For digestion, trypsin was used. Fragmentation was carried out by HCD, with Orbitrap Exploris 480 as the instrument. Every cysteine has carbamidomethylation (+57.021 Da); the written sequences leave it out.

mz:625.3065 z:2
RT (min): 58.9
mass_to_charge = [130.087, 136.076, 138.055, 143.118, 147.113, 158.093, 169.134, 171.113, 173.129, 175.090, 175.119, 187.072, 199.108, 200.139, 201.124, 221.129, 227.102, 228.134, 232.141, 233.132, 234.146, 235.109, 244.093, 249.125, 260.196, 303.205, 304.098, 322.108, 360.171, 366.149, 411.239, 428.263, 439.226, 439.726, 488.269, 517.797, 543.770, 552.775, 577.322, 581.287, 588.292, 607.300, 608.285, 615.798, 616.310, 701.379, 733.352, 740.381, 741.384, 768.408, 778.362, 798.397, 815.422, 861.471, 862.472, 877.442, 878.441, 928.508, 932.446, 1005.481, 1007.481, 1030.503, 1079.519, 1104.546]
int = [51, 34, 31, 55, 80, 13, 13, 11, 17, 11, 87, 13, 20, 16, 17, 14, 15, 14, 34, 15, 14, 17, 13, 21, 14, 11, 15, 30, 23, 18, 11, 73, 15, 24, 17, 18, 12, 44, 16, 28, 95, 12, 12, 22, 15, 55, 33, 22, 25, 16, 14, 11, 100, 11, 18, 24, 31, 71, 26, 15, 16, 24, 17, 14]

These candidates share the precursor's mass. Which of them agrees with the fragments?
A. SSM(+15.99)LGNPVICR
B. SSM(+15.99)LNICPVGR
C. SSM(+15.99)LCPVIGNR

Selected: B, SSM(+15.99)LNICPVGR.

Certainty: 0.99
Explained peaks: 175.119 [y1], 232.141 [y2], 428.263 [y4], 588.292 [y5], 701.379 [y6], 815.422 [y7], 928.508 [y8], 322.108 [b3], 158.093 [y1-NH3], 411.239 [y4-NH3], 798.397 [y7-NH3], 304.098 [b3-H2O]